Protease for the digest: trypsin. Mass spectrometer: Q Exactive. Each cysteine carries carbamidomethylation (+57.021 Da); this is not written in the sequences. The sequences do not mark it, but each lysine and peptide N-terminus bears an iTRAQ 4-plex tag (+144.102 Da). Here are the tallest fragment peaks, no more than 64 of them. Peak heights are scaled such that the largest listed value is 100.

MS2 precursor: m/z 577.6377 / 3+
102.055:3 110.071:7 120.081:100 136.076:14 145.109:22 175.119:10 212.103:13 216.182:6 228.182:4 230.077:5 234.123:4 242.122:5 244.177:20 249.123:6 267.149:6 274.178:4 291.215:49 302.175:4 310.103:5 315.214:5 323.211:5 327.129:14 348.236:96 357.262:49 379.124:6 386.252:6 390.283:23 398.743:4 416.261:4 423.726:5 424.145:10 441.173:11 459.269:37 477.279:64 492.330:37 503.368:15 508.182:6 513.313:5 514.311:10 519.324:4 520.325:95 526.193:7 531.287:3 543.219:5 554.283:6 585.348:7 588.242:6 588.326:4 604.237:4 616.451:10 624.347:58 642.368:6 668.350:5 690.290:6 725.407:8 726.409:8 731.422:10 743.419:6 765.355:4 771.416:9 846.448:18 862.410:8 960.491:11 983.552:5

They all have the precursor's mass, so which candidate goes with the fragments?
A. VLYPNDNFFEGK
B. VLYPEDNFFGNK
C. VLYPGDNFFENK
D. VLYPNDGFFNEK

Option A. How many b and y ions match? 11 for A, 4 for B, 4 for C and 6 for D.

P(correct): 99%
Peaks accounted for:
mz,ion
102.055,imm. E
120.081,imm. F
136.076,imm. Y
145.109,tag ion
212.103,internal-PN
216.182,a1
230.077,internal-ND
244.177,b1
291.215,y1
327.129,internal-PND
348.236,y2
357.262,b2
441.173,internal-PNDN
459.269,y3-H2O
477.279,y3
492.330,a3
520.325,b3
588.242,internal-PNDNF
624.347,y4
731.422,b5
771.416,y5
846.448,b6
960.491,b7